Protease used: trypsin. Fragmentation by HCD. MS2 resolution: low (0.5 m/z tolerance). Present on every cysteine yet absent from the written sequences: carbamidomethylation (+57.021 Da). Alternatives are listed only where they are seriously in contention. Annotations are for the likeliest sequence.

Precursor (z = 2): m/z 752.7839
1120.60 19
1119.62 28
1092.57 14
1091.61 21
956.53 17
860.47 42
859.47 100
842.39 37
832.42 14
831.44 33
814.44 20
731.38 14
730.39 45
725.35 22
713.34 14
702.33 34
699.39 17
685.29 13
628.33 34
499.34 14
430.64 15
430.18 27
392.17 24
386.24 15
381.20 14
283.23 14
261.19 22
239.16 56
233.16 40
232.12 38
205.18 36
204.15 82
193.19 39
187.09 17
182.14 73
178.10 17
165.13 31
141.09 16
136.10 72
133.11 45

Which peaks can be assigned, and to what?
- 182.14: y1 +Y
- 239.16: y2 +G
- 386.24: y3 +F
- 232.12: b2 +CA
- 392.17: b3 +C
- 730.39: b6 +SNH
- 859.47: b7 +E
- 430.18: b7^2+
- 956.53: b8 +P
- 628.33: y5-H2O
- 713.34: b6-NH3
- 133.11: a1
- 204.15: a2
- 136.10: Imm-Y
- 731.38: b6 13C
- 860.47: b7 13C

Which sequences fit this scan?
CACSNHEPYFGY (confidence 0.99)